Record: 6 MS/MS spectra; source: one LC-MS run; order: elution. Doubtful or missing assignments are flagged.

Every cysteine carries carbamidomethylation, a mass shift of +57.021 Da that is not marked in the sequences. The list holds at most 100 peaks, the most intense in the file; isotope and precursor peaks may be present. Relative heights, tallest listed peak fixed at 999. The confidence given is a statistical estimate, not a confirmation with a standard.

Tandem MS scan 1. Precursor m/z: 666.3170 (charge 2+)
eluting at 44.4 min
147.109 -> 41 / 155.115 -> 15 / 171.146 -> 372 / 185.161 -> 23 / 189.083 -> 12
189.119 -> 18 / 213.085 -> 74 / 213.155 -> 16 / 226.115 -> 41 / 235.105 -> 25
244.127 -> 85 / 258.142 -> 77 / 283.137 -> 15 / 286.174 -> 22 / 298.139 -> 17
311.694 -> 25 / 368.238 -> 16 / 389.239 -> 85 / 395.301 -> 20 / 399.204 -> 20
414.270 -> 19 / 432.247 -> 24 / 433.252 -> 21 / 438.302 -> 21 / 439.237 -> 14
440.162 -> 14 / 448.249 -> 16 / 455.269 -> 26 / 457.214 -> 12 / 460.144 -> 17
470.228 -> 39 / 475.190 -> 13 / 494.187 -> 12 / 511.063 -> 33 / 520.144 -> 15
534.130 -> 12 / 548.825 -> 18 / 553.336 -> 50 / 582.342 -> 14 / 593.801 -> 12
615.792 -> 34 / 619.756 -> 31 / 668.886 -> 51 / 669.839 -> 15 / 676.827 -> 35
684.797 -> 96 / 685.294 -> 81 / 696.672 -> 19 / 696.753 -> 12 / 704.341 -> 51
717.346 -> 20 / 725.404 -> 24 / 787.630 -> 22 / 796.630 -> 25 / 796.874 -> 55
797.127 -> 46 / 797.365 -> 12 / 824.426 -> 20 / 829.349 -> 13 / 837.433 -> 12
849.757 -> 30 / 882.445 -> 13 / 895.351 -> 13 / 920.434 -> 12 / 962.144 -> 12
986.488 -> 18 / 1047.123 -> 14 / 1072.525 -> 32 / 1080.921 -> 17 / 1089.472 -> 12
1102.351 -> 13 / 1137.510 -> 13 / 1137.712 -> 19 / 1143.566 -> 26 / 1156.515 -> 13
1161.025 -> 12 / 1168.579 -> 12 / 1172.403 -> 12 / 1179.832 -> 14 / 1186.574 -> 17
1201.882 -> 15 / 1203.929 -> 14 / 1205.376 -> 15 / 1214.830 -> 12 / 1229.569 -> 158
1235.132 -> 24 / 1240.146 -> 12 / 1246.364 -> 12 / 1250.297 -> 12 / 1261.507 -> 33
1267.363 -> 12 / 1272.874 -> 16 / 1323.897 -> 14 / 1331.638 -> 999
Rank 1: unknown
Measured neutral mass: 1330.619 Da

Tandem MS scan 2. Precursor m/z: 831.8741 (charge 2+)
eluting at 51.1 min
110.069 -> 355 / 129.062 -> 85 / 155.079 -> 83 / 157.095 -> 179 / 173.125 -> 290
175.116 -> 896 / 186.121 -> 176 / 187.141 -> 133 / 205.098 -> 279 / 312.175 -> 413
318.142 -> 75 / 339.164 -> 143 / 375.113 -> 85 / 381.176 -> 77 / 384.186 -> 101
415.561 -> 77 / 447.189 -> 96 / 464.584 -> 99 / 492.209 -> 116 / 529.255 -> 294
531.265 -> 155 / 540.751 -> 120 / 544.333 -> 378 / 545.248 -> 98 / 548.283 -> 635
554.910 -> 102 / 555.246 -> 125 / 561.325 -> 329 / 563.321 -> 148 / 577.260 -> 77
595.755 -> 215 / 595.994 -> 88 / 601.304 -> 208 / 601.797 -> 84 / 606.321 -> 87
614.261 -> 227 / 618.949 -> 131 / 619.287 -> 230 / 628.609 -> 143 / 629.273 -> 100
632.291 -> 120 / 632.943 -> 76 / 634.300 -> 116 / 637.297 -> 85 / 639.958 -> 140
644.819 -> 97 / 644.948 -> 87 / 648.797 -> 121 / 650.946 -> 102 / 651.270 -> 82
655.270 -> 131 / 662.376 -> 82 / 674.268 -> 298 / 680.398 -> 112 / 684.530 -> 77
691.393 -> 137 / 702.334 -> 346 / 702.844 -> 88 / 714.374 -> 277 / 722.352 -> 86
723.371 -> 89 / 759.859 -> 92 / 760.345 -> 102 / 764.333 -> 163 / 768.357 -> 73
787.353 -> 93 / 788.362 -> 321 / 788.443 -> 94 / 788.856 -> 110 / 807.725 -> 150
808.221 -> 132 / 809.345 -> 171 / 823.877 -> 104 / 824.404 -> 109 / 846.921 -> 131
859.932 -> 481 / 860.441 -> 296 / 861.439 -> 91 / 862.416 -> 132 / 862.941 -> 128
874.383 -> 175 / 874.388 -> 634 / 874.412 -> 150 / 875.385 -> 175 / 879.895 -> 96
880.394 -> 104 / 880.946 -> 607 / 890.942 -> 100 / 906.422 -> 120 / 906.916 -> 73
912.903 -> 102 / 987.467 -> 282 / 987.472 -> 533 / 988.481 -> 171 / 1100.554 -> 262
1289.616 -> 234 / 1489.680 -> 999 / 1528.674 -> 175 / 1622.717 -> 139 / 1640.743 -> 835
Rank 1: SGDDSTIISLSCDHR
How sure: very high
Measured neutral mass: 1661.734 Da
Stretches of unproven order: G2-D3, S11-D13
Peak annotations: 175.116 -> y1, 312.175 -> y2, 702.334 -> y12^2, 788.362 -> y14^2, 674.268 -> y5, 987.467 -> y8, 1100.554 -> y9, 601.304 -> y10^2, 874.383 -> y7, 875.385 -> y7+i, 788.856 -> y14^2+i, 644.819 -> y11^2, 787.353 -> y6, 375.113 -> b4

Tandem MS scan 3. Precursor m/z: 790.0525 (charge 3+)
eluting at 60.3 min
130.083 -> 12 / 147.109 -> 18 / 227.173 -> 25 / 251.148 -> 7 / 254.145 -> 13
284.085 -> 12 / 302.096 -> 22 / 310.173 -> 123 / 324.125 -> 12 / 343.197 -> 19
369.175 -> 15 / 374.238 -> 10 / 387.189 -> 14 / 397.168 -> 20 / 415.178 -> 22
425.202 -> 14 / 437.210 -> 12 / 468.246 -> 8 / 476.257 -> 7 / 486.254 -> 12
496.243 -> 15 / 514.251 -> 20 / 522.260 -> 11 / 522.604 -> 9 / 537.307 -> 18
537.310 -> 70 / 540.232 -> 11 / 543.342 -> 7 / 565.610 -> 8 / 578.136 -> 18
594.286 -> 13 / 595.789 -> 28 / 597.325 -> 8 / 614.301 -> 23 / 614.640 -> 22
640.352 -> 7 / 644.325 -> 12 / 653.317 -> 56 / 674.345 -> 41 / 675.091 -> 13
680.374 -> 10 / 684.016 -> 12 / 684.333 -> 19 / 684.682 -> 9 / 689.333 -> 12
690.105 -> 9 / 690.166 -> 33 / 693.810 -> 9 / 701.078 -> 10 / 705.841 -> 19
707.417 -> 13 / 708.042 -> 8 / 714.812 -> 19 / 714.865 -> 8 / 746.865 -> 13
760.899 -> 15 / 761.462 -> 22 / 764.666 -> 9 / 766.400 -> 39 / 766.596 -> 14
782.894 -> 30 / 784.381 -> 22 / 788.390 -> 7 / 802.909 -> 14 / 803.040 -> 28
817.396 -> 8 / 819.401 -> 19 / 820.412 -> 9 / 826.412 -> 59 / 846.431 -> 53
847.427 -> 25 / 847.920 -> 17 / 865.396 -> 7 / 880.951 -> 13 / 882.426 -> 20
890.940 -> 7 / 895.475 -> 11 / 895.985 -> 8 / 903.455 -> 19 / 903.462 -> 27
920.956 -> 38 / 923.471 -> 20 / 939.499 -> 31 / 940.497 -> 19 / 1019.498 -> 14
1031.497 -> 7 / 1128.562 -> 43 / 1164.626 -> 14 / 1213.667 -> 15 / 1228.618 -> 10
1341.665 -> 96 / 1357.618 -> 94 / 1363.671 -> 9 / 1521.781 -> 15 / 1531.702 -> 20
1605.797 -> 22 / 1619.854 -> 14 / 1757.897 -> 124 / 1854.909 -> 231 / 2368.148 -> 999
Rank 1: EGDLVYSLQSSGIHSN(+0.98)GFTTVR
How sure: moderate
Measured neutral mass: 2367.136 Da
Peak annotations: 2368.148 -> prec, 1854.909 -> y17, 846.431 -> y16^2, 784.381 -> prec-17^3, 302.096 -> b3, 415.178 -> b4, 397.168 -> b4-18, 882.426 -> y8, 514.251 -> b5, 496.243 -> b5-18, 387.189 -> a4, 802.909 -> y15^2, 1019.498 -> y9, 284.085 -> b3-18, 486.254 -> a5, 680.374 -> y6, 1363.671 -> y13, 865.396 -> y8-17

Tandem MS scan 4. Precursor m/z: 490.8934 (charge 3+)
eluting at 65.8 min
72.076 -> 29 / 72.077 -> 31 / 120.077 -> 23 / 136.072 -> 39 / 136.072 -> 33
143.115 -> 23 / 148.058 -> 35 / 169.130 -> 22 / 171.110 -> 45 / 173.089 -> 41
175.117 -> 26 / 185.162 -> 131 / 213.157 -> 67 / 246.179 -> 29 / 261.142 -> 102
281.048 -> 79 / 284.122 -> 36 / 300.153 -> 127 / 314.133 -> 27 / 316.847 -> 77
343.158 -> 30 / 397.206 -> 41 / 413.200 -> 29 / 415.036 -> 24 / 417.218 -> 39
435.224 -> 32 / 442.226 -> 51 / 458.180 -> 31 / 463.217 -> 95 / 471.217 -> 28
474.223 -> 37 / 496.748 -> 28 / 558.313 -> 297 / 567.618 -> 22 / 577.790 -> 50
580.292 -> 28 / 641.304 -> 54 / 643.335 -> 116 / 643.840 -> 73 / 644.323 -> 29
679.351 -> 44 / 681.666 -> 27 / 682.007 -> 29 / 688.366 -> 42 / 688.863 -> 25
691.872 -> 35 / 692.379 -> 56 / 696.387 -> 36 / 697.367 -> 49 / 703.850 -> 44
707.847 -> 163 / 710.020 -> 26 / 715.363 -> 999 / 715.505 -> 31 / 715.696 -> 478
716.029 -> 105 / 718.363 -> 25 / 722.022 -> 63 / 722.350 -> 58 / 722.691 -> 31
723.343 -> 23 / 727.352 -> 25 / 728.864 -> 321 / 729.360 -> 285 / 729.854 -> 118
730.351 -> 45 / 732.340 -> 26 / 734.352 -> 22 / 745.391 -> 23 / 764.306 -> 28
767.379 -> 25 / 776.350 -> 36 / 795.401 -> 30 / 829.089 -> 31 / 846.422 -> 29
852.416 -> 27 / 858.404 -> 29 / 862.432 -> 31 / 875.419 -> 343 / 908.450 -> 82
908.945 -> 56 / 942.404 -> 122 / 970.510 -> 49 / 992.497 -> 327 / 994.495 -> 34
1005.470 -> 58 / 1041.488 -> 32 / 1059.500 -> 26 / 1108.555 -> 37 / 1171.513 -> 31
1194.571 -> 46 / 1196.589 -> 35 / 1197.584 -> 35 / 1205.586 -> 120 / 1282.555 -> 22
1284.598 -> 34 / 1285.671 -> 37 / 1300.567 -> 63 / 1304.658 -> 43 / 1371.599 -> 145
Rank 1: VAEYPTDVPSLLE + a calcium ion in place of two protons (+37.947 Da) (site open)
How sure: high
Protein: Succinate--CoA ligase [ADP-forming] subunit alpha (sucD, A0A1N5VFX6)
Position in protein: 273-285
Measured neutral mass: 1469.658 Da
Peak annotations: 875.419 -> b8, 1371.599 -> y12, 300.153 -> b3, 463.217 -> b4, 1300.567 -> y11, 171.110 -> b2, 1285.671 -> b12, 776.350 -> b7, 435.224 -> a4, 1041.488 -> b10-18, 1171.513 -> y10, 1059.500 -> b10, 143.115 -> a2, 1282.555 -> y11-18

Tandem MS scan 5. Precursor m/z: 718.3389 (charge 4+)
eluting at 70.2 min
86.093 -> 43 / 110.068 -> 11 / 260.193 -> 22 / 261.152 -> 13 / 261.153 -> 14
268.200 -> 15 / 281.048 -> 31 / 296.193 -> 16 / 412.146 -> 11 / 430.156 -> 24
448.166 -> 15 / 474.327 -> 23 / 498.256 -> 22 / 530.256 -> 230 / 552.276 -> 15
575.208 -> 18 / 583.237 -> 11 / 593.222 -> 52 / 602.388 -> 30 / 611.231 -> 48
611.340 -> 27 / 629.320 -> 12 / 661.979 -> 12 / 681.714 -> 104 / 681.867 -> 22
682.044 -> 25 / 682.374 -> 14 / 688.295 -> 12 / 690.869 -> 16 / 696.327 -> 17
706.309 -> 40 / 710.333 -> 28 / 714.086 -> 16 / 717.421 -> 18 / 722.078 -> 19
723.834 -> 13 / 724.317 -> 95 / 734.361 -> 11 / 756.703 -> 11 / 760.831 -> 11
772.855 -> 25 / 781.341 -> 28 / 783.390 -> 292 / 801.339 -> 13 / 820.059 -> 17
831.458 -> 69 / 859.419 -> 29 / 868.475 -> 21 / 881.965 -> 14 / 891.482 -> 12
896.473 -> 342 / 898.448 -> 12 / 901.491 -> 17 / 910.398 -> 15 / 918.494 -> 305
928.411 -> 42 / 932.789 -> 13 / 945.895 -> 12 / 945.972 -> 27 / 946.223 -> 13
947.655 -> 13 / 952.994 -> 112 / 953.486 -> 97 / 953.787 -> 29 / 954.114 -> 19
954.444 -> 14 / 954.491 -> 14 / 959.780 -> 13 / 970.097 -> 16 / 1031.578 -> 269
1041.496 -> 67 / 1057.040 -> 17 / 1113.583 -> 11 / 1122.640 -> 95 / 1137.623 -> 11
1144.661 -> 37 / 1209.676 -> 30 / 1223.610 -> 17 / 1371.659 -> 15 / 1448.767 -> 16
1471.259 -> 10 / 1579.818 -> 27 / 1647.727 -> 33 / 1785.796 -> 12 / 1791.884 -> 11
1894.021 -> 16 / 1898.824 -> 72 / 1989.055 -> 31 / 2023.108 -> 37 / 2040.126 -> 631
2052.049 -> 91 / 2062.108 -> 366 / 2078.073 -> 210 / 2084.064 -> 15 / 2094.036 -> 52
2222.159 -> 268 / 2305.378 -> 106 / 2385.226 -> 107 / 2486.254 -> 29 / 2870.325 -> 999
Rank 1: SGDSTYLGFIPDGSLVHNIETVPGDGGK with a potassium ion in place of a proton (+37.956 Da); the site is not settled
How sure: low
Measured neutral mass: 2869.326 Da
Peak annotations: 2870.325 -> prec, 530.256 -> y6, 724.317 -> b7, 1898.824 -> b18, 1041.496 -> b10, 593.222 -> b6-18, 611.231 -> b6, 928.411 -> b9, 706.309 -> b7-18, 1647.727 -> b16, 859.419 -> y9, 781.341 -> b8, 1579.818 -> y16, 430.156 -> b5-18, 1223.610 -> y12, 714.086 -> prec-17^4, 448.166 -> b5, 910.398 -> b9-18, 261.153 -> y3, 629.320 -> y7, 583.237 -> a6

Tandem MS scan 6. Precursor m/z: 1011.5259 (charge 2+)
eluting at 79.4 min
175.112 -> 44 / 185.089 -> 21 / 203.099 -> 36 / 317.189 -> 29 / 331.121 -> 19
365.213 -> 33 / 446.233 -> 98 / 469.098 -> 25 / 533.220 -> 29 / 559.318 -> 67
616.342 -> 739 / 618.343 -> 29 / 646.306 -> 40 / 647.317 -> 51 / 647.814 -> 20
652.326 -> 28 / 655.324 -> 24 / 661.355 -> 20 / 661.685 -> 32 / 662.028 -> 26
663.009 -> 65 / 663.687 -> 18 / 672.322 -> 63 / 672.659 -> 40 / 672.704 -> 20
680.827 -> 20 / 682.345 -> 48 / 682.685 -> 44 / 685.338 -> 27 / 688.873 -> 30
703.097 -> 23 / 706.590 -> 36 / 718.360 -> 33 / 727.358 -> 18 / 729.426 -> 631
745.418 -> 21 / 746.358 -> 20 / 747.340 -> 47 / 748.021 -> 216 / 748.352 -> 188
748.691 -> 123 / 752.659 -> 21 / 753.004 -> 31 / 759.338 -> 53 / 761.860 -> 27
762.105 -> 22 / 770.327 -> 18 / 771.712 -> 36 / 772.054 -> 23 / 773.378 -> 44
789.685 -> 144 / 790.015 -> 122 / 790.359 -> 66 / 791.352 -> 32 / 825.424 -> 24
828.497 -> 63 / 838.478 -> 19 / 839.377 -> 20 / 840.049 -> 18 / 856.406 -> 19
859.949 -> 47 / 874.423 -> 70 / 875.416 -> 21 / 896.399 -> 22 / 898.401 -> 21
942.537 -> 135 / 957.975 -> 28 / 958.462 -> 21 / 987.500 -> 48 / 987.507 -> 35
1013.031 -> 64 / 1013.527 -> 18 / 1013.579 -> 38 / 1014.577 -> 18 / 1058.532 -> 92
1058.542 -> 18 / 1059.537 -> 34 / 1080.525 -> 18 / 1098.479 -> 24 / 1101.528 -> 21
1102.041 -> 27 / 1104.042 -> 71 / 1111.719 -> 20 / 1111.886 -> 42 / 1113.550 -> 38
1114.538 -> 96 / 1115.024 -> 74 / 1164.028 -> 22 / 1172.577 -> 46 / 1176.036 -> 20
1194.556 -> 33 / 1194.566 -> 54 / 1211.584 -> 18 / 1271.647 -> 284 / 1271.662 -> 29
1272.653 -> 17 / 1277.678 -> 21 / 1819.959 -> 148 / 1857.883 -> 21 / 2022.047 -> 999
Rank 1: TTTNDIVEIANVLGIEAAR and a sodium ion in place of a proton (+21.982 Da), position not fixed by the fragments
How sure: high
Protein: DNA-directed RNA polymerase subunit Rpo1C (rpo1C, A0A1R4A8L7)
Position in protein: 401-419
Measured neutral mass: 2021.037 Da
Peak annotations: 2022.047 -> prec, 616.342 -> y6, 729.426 -> y7, 1819.959 -> y17, 942.537 -> y9, 446.233 -> y4, 559.318 -> y5, 828.497 -> y8, 1194.566 -> b11, 859.949 -> y16^2, 646.306 -> b6, 1013.579 -> y10, 203.099 -> b2, 688.873 -> y13^2, 533.220 -> b5, 317.189 -> y3, 896.399 -> b8, 745.418 -> y14^2, 185.089 -> b2-18, 1277.678 -> y12, 1080.525 -> b10, 1014.577 -> y10+i, 727.358 -> b7-18

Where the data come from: This one is from Cuniculiplasma divulgatum. Enzyme: trypsin.